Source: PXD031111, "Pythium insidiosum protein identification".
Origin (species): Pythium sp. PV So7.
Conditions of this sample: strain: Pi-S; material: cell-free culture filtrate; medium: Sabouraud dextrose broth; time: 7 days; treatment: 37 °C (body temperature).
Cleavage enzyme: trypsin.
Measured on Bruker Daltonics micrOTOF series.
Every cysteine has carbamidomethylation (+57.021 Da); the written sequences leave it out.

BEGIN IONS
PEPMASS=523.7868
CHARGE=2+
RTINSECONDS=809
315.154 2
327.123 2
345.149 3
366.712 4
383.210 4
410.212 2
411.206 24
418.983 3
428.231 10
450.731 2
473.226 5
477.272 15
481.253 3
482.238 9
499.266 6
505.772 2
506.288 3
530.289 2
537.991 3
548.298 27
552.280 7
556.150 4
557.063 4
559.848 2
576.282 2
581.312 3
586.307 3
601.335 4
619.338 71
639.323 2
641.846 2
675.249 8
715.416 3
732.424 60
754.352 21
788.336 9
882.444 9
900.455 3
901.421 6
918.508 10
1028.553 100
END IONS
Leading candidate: QWLAASDKK 99%
Theoretical neutral mass: 1045.5556 Da
Bond coverage: 6 of 8
Source protein: glucan endo-1,3-beta-D-glucosidase (P43SY_006337, A0AAD5Q6S5)
Location: 560-568
Neutral mass: 1045.559 Da
Assignments: y7^2+ 366.71 | b3-H2O 410.21 | b3-NH3 411.21 | b3 428.23 | b8^2+ 450.73 | y4 477.27 | b4-H2O 481.25 | b4-NH3 482.24 | b4 499.27 | y5-H2O 530.29 | y5 548.30 | y6-H2O 601.34 | y6 619.34 | b6-H2O 639.32 | y7 732.42 | b7-H2O 754.35 | b8-H2O 882.44 | b8 900.46 | y8 918.51